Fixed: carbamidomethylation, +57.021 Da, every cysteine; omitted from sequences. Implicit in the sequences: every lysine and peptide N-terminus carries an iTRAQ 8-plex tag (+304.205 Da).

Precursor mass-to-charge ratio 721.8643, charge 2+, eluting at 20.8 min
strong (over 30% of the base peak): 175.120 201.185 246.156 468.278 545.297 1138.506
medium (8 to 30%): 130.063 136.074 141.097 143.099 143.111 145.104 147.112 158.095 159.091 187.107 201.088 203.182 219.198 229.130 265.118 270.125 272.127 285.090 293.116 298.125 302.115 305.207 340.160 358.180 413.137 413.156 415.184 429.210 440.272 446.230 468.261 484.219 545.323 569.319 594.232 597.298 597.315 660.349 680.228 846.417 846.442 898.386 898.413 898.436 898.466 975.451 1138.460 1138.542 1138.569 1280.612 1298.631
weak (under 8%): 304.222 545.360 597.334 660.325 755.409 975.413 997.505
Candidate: YEWDVAEAR, 99%
Modifications: only the fixed ones; Formula: C58[13C]7H95N16[15N]O20; Monoisotopic mass: 1441.7144 Da; Precursor error: -0.3 ppm; Explained intensity: 47%; Bonds covered: 7 of 8; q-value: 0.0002; Residues whose order the peaks leave open: A6-E7
Ion assignments:
mz,ion
136.074,immonium Y
158.095,y1-NH3
159.091,immonium W
175.120,y1
201.088,int AE
229.130,y2-NH3
246.156,y2
302.115,int WD
415.184,int DVAE
429.210,y4-NH3
446.230,y4
468.278,b1
545.297,y5
569.319,a2
597.315,b2
660.325,y6
755.409,a3
846.417,y7
898.436,b4
975.451,y8
997.505,b5

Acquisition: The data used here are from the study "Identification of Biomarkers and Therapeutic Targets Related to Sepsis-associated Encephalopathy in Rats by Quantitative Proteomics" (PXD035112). This one is from Rattus norvegicus. Recorded for this sample: strain: Sprague-Dawley; material: whole brain tissue; time: 24 h after surgery; mixed groups: cecal ligation and puncture sepsis and sham surgery. Enzymatic digestion was performed using trypsin. Instrument | TripleTOF 5600.